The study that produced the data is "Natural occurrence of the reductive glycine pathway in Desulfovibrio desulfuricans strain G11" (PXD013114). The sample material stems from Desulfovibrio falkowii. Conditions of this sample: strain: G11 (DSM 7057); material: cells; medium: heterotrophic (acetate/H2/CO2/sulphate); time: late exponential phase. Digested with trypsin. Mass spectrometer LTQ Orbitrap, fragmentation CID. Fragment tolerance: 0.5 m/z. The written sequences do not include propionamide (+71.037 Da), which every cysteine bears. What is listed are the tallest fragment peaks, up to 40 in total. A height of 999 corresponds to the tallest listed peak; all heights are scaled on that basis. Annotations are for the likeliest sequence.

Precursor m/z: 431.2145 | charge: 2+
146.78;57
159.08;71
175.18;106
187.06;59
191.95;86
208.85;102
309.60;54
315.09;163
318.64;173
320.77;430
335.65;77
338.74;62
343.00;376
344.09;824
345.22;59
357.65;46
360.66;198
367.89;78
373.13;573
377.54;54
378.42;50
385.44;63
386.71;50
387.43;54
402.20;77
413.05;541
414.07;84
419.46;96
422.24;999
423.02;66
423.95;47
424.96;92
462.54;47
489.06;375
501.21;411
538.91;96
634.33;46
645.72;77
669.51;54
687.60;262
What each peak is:
ion	m/z
y3 +PTR	373.13
y4 +Q	501.21
y5²⁺ +W	344.09
b4	489.06
b3-H2O	343.00
y1 or b2	175.18
y5 or b6	687.60
p-H2O²⁺	422.24
immonium W	159.08
Top candidate: SSWQPTR
Confidence: 99%
PTMs: none
Formula: C37H56N12O12
Precursor mass error: +0.4 ppm
Backbone bonds with an ion: 3 of 6
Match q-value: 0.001
Protein: Flagellar hook protein FlgE (Defa_11210, A0ABQ0E7E3)
Position in protein: 365-371